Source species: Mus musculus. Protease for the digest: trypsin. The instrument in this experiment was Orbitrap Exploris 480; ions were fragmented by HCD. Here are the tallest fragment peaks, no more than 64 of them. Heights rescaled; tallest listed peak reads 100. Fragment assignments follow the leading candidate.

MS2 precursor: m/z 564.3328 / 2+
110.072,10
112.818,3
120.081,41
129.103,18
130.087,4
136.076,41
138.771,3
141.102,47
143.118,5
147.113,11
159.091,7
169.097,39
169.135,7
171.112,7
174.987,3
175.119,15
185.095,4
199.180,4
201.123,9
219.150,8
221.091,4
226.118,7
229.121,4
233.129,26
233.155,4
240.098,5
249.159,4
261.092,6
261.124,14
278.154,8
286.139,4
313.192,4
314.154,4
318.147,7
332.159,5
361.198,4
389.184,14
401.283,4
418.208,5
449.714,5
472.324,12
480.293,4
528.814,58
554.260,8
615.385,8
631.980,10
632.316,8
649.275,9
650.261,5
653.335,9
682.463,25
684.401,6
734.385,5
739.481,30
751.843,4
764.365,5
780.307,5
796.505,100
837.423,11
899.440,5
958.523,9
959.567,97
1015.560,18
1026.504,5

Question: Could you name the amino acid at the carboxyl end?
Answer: R, that is, arginine.

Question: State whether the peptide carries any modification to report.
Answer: No, there is none to report.

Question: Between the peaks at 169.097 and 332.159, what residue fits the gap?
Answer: The observed gap, 163.062, agrees with the residue mass of tyrosine (Y), 163.063.

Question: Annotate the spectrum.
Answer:
mz,ion
175.12,y1
401.28,y3
472.32,y4
682.46,y6
739.48,y7
796.51,y8
959.57,y9
480.29,y9 2+
528.81,y10 2+
169.10,b2
332.16,b3
389.18,b4
314.15,b3-H2O
141.10,a2
221.09,internal-YG
233.13,internal-PY-CO
261.12,internal-PY
318.15,internal-PYG
136.08,imm Y

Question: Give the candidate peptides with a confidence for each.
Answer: APYGGPIALLR
Estimated confidence: very high

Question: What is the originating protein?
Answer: Vacuolar protein sorting-associated protein 16 homolog (Vps16, Q920Q4), residues 41 to 51.

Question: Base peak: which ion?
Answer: That peak, m/z 796.505, is y8: the last 8 residues (GGPIALLR), charge 1+.

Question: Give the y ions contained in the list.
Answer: y1, y3, y4, y6, y7, y8, y9 and y10.

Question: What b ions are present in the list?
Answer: b2, b3 and b4.